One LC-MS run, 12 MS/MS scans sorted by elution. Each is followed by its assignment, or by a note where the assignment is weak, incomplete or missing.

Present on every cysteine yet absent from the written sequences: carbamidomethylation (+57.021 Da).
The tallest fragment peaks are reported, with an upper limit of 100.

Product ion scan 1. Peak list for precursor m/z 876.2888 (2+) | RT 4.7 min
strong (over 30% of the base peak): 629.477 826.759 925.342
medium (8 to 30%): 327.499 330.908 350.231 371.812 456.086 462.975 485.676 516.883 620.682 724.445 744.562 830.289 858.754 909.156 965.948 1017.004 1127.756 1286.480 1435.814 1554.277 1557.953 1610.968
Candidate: GAS(+79.97)CNCPHPY(+79.97)TGDR
Match confidence: 0.45
Next best: GASCNCPHPY(+79.97)T(+79.97)GDR, probability 0.10; anything else, probability 0.45
Peak annotations under the best match: [(925.34, "y(7)"), (456.09, "b(4)")]

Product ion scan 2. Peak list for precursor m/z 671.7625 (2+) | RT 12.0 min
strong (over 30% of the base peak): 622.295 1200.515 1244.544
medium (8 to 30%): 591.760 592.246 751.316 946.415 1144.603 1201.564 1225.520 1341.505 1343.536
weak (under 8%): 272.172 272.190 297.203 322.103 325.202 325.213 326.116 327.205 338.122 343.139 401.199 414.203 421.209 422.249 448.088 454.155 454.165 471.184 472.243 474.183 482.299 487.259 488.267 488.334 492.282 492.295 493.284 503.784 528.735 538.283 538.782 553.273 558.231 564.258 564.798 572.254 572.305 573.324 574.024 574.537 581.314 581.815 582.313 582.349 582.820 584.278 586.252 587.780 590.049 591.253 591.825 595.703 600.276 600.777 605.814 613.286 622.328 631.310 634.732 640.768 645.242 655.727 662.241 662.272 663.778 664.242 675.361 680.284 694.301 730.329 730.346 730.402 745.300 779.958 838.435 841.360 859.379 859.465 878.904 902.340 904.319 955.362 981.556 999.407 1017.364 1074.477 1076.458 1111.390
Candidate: TS(+79.97)QSEEEEAPR
Match confidence: 0.70
Next best: T(+79.97)SQSEEEEAPR, probability 0.10; TSQS(+79.97)EEEEAPR, probability 0.10
Peak annotations under the best match: [(272.17, "y(2)"), (472.24, "y(4)"), (730.33, "y(6)"), (859.38, "y(7)"), (946.42, "y(8)"), (1074.48, "y(9)"), (584.28, "y(5)-NH3"), (841.36, "y(7)-H2O"), (528.74, "y(9)-H2O++"), (572.25, "y(10)-H3PO4++"), (902.34, "b(8)-H3PO4")]

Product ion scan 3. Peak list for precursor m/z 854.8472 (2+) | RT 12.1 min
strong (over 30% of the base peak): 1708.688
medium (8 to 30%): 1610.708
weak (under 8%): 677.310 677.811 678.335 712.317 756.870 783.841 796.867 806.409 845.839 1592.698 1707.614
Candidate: STS(+79.97)PAGQHHS(+79.97)PISSR
Match confidence: 0.20
Next best: S(+79.97)TSPAGQHHS(+79.97)PISSR, probability 0.10; STS(+79.97)PAGQHHSPISS(+79.97)R, probability 0.05; STS(+79.97)PAGQHHSPIS(+79.97)SR, probability 0.05; anything else, probability 0.60
Peak annotations under the best match: [(677.31, "y(12)++"), (845.84, "prec-H2O++"), (1708.69, "prec"), (677.81, "y(12)++ isotope")]

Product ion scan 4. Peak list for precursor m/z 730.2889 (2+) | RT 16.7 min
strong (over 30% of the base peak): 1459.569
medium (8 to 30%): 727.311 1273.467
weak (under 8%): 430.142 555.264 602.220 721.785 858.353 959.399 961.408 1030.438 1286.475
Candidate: SVY(+79.97)ATMGDHENR
Match confidence: 0.98
Next best: nothing close
Bond coverage: 6 of 11
Peak annotations: [(555.26, "y(4)"), (727.31, "y(6)"), (858.35, "y(7)"), (959.40, "y(8)"), (1030.44, "y(9)"), (1273.47, "y(10)"), (430.14, "b(3)"), (602.22, "b(5)"), (1459.57, "prec")]

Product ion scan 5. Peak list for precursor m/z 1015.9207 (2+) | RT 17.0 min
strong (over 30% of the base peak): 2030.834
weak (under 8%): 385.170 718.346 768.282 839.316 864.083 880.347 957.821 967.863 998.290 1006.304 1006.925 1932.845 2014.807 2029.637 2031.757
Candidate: SVST(+79.97)PSEAGSQDSGDGAVGSR
Match confidence: 0.20
Next best: S(+79.97)VSTPSEAGSQDSGDGAVGSR, probability 0.15; SVS(+79.97)TPSEAGSQDSGDGAVGSR, probability 0.10; SVSTPS(+79.97)EAGSQDSGDGAVGSR, probability 0.10; anything else, probability 0.45
Peak annotations under the best match: [(718.35, "y(8)"), (768.28, "b(7)"), (839.32, "b(8)"), (1006.93, "prec-H2O++"), (2030.83, "prec")]

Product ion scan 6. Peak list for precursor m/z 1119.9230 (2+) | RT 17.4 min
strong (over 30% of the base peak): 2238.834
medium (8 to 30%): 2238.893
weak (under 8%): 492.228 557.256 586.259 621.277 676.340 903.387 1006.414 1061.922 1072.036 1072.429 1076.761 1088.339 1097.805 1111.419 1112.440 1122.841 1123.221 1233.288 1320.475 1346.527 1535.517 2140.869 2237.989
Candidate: EVGSTETSQDGDAS(+79.97)SSEGEMR
Match confidence: 0.40
Next best: EVGSTETSQDGDASSS(+79.97)EGEMR, probability 0.20; EVGSTETSQDGDASS(+79.97)SEGEMR, probability 0.15; EVGSTETS(+79.97)QDGDASSSEGEMR, probability 0.10; anything else, probability 0.15
Peak annotations under the best match: [(492.23, "y(4)"), (621.28, "y(5)"), (1535.52, "y(14)"), (1006.41, "y(20)-H3PO4++"), (1346.53, "b(14)-H3PO4"), (1111.42, "prec-NH3++"), (2238.83, "prec")]

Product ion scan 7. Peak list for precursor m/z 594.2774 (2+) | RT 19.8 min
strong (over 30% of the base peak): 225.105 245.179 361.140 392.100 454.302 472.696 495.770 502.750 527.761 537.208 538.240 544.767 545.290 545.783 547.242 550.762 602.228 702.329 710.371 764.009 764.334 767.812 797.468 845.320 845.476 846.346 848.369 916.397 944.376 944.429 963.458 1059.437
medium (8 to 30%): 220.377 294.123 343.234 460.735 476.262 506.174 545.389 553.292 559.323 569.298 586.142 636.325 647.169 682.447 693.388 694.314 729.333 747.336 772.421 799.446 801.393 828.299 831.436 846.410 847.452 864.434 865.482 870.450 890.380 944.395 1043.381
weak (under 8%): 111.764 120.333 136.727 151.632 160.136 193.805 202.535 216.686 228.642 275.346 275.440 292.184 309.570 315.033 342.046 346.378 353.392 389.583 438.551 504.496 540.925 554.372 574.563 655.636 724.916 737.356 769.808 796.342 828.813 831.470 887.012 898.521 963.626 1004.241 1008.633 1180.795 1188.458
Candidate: SHS(+79.97)PIQDVPK
Match confidence: 0.95
Next best: nothing close
Bond coverage: 6 of 9
Peak annotations: [(343.23, "y(3)"), (963.46, "y(8)"), (550.76, "y(9)++"), (392.10, "b(3)"), (602.23, "b(5)"), (845.32, "b(7)"), (944.40, "b(8)"), (472.70, "b(8)++"), (569.30, "y(5)-NH3"), (865.48, "y(8)-H3PO4"), (294.12, "b(3)-H3PO4"), (747.34, "b(7)-H3PO4"), (828.30, "b(7)-NH3"), (846.41, "b(8)-H3PO4"), (916.40, "a(8)"), (545.29, "prec-H3PO4++")]

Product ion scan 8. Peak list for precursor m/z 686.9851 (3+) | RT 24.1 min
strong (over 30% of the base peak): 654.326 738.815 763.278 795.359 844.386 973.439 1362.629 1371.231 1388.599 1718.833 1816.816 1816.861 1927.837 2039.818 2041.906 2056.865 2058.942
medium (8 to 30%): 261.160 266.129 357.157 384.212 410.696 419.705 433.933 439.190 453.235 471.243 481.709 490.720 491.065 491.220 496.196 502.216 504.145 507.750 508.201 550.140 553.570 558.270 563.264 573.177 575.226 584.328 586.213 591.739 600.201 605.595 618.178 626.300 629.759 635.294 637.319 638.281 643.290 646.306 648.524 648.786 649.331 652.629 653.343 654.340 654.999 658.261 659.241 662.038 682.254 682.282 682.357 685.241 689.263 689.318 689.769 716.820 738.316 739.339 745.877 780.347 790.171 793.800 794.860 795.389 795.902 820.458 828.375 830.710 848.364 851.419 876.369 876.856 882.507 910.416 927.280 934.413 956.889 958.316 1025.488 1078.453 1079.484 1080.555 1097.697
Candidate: IEEVLSPEGS(+79.97)PSKS(+79.97)PSKK
Match confidence: 0.35
Next best: IEEVLSPEGSPS(+79.97)KS(+79.97)PSKK, probability 0.25; IEEVLSPEGSPSKS(+79.97)PS(+79.97)KK, probability 0.10; IEEVLSPEGS(+79.97)PSKSPS(+79.97)KK, probability 0.05; anything else, probability 0.25
Peak annotations under the best match: [(626.30, "y(5)"), (1388.60, "y(12)"), (738.32, "y(13)++"), (794.86, "y(14)++"), (844.39, "y(15)++"), (563.26, "y(15)+++"), (1816.82, "y(16)"), (973.44, "y(17)++"), (471.24, "b(4)"), (584.33, "b(5)"), (689.32, "y(13)-H3PO4++"), (745.88, "y(14)-H3PO4++"), (795.39, "y(15)-H3PO4++"), (1718.83, "y(16)-H3PO4"), (1927.84, "y(17)-H2O"), (453.24, "b(4)-H2O"), (653.34, "b(6)-H2O"), (654.33, "prec-H3PO4+++"), (2058.94, "prec")]

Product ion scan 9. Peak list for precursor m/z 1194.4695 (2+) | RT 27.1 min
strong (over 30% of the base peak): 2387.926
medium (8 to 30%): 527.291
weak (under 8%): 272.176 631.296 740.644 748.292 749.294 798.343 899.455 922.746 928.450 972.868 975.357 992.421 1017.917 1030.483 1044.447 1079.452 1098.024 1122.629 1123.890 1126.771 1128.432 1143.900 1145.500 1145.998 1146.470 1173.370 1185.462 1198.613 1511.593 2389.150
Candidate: SNCLGTDEDSQDS(+79.97)SDGIPSAPR
Match confidence: 0.35
Next best: SNCLGTDEDS(+79.97)QDSSDGIPSAPR, probability 0.20; anything else, probability 0.45
Peak annotations under the best match: [(527.29, "y(5)"), (899.46, "y(9)"), (1511.59, "y(14)"), (748.29, "b(7)"), (1185.46, "prec-H2O++"), (2387.93, "prec")]

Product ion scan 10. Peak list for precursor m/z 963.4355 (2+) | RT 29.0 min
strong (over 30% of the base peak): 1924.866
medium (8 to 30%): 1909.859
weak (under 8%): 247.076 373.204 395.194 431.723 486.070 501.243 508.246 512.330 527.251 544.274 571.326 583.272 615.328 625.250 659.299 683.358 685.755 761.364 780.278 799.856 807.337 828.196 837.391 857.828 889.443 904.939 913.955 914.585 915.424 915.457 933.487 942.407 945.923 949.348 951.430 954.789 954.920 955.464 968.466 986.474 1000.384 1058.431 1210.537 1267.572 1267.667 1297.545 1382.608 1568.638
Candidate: ASIANSDGPTAGSQT(+79.97)PPFK
Match confidence: 0.50
Next best: ASIANSDGPTAGS(+79.97)QTPPFK, probability 0.05; anything else, probability 0.45
Peak annotations under the best match: [(1210.54, "y(11)"), (1267.57, "y(12)"), (1382.61, "y(13)"), (544.27, "b(6)"), (659.30, "b(7)"), (571.33, "y(5)-H3PO4"), (527.25, "b(6)-NH3"), (954.92, "prec-NH3++")]

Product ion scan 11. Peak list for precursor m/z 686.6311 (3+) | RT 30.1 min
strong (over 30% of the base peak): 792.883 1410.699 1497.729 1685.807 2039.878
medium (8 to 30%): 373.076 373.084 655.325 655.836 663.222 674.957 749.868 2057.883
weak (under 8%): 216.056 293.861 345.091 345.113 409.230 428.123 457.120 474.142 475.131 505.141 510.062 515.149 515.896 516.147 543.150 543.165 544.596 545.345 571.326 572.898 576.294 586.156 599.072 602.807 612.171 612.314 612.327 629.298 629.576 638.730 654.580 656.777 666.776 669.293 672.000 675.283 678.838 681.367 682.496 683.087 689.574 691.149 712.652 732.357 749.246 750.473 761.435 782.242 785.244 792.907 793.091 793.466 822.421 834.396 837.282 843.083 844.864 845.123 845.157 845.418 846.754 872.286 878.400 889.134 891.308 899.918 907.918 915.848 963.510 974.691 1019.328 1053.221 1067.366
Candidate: Y(+79.97)ETSSTSAGDRYDSLLGR
Match confidence: 0.90
Next best: nothing close
Bond coverage: 8 of 17
Peak annotations: [(545.35, "y(5)"), (576.29, "y(10)++"), (655.33, "y(12)++"), (1410.70, "y(13)"), (1497.73, "y(14)"), (792.88, "y(15)++"), (1685.81, "y(16)"), (907.92, "y(17)++"), (373.08, "b(2)"), (749.25, "b(6)"), (602.81, "y(11)-H2O++"), (834.40, "y(16)-H2O++"), (543.15, "b(4)-H2O"), (345.09, "a(2)"), (2057.88, "prec")]

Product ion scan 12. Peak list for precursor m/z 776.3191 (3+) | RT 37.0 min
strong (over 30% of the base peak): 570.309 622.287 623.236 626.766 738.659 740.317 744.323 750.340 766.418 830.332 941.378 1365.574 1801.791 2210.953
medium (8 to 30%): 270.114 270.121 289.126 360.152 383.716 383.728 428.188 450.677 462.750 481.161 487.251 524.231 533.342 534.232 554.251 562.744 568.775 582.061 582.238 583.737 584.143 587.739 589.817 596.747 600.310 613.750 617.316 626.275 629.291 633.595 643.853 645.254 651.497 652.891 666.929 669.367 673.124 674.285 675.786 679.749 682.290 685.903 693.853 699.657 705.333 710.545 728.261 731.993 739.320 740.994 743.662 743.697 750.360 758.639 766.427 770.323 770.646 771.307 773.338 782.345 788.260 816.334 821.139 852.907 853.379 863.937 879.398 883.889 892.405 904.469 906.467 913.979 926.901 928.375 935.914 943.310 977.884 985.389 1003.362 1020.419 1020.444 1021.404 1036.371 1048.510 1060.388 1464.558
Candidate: GTEASPPQNNS(+79.97)GSSS(+79.97)PVFTFR
Match confidence: 0.25
Next best: GTEAS(+79.97)PPQNNSGSSS(+79.97)PVFTFR, probability 0.20; GTEAS(+79.97)PPQNNSGSS(+79.97)SPVFTFR, probability 0.15; GTEASPPQNNS(+79.97)GSS(+79.97)SPVFTFR, probability 0.10; anything else, probability 0.30
Peak annotations under the best match: [(570.31, "y(4)"), (669.37, "y(5)"), (766.43, "y(6)"), (383.72, "y(6)++"), (1020.44, "y(8)"), (554.25, "y(9)++"), (941.38, "y(16)++"), (1020.42, "y(18)++"), (674.29, "y(12)-H3PO4++"), (771.31, "y(13)-H2O++"), (892.41, "y(16)-H3PO4++"), (935.91, "y(17)-H3PO4++"), (622.29, "b(7)-H2O"), (750.34, "b(8)-H2O"), (743.66, "prec-H3PO4+++"), (770.32, "prec-H2O+++"), (770.65, "prec-NH3+++")]

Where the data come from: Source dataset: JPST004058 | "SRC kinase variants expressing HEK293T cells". In terms of species, the sample is from Homo sapiens. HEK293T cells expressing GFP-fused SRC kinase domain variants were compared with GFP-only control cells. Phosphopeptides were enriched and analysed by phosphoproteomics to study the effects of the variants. Experimental condition: strain: HEK293T; material: cell lysate; extract: TiO2 phosphopeptide enrichment. Proteins were subjected to digestion with trypsin.